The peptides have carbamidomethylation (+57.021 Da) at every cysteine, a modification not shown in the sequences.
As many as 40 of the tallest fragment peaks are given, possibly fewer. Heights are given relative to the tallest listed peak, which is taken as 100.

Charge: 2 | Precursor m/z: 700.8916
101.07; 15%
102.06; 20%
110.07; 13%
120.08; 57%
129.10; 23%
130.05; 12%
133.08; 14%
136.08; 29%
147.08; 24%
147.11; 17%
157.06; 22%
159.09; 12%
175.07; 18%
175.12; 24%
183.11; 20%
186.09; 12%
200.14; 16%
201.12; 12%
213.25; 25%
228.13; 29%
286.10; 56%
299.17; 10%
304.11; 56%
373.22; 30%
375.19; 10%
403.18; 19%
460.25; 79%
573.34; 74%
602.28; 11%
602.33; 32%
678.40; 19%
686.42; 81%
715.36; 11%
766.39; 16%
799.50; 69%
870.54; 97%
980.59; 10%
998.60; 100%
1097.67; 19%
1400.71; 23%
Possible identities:
1. SSEVQALILSPTR	99%
Chemical formula: C60H105N17O21
Theoretical neutral mass: 1399.7671 Da
Precursor error: +1.1 ppm
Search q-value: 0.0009
Annotation: 998.60 = y9, 870.54 = y8, 686.42 = y6, 460.25 = y4, 573.34 = y5, 799.50 = y7, 304.11 = b3, 286.10 = b3-H2O, 373.22 = y3, 228.13 = int. VQ, 175.12 = y1, 147.08 = a2, 157.06 = b2-H2O, 183.11 = int. LS-H2O, 102.06 = Imm-E, 1097.67 = y10, 403.18 = b4, 175.07 = b2, 200.14 = int. VQ-CO, 101.07 = Imm-Q, 201.12 = int. LS, 715.36 = b7, 602.28 = b6, 299.17 = int. VQA, 980.59 = y9-H2O, 375.19 = a4

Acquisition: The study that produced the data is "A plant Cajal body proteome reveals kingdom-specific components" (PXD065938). Sample organism: Nicotiana benthamiana. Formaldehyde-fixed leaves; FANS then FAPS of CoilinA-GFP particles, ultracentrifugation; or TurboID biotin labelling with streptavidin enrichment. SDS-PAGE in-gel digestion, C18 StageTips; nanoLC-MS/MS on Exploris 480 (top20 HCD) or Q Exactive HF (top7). The sample: material: leaf; extract: streptavidin-enriched biotinylated proteins; treatment: biotin labelling; method: Q Exactive HF, top7; pooled peak list. The digestion used trypsin. Fragments with a clear isotope pattern were recalculated as singly charged ions.